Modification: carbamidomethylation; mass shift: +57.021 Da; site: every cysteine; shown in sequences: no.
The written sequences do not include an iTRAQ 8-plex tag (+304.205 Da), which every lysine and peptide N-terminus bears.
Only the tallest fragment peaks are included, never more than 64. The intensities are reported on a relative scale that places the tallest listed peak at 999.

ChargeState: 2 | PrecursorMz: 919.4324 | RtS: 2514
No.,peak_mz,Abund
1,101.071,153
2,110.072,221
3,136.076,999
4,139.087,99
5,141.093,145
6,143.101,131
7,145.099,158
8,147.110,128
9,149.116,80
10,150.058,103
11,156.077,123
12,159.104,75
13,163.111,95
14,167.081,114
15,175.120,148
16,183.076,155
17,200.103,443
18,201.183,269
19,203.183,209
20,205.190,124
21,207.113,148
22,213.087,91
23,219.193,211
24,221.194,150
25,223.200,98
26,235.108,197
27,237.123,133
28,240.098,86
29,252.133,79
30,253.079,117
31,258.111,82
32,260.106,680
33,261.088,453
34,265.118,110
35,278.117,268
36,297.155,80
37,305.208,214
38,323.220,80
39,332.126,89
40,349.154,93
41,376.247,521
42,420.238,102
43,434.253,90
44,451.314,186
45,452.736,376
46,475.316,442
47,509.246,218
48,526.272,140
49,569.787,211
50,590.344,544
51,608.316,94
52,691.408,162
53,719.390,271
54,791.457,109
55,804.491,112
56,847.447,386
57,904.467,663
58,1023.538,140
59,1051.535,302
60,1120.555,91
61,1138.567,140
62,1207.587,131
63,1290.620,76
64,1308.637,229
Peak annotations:
immonium Q 101.07
immonium Y 136.08
y1 150.06
int(AQ) 200.10
int(FS-CO) 207.11
int(FS) 235.11
int(TY-CO) 237.12
int(EQ-H2O) 240.10
int(EQ) 258.11
y2-H2O 260.11
y2-NH3 261.09
int(TY) 265.12
y2 278.12
y3-NH3 332.13
y3 349.15
b1 376.25
b2 475.32
b3 590.34
b4 719.39
b5 847.45
b6 904.47
a7 1023.54
b7 1051.54
b8-H2O 1120.56
b8 1138.57
b9-H2O 1207.59
b10-H2O 1308.64
ID: AVDEQGFSSTYAQM - confident
Modified residues: only the fixed ones
Elemental formula: C72[13C]7H120N19[15N]O28S
Calculated mass: 1836.8507 Da
Cleavages seen: 11 of 13
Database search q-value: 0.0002
Observed mass: 1836.850 Da
Order not shown by the fragments: S9-Y11

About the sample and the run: The sample analysed here came from Penaeus vannamei. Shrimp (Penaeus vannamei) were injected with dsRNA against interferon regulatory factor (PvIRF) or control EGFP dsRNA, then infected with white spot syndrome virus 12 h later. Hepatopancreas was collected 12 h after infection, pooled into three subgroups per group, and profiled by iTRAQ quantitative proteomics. Experimental condition: material: hepatopancreas; treatment: white spot syndrome virus infection; time: 12 h post infection. Cleaved with trypsin. Which instrument? Q Exactive HF.